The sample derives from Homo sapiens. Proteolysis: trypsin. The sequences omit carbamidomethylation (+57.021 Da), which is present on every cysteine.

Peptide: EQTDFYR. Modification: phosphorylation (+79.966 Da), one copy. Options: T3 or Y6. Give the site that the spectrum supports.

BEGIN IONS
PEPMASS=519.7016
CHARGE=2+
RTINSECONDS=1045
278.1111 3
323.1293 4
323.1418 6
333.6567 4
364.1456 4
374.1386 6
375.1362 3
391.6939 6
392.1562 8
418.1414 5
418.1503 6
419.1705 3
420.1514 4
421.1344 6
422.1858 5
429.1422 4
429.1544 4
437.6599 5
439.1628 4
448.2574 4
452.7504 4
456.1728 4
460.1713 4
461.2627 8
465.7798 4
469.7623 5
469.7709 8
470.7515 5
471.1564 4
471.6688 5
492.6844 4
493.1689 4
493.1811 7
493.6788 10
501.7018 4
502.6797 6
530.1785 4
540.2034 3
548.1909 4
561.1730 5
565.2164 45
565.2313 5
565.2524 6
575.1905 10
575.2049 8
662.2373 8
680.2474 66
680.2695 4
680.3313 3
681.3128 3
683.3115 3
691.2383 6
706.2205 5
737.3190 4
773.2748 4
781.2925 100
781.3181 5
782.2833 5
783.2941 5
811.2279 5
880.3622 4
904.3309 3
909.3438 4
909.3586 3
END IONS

Modified at Y6: EQTDFY(+79.97)R. Compatible with y2 at 418.1503, y3 at 565.2164 and y4 at 680.2474: Y6. Not compatible: T3.

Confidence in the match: confident
Peak annotations: y2 = 418.15, b4-H2O = 456.17, y3-NH3 = 548.19, y3 = 565.22, y4-H2O = 662.24, y4 = 680.25, y5 = 781.29, y6 = 909.34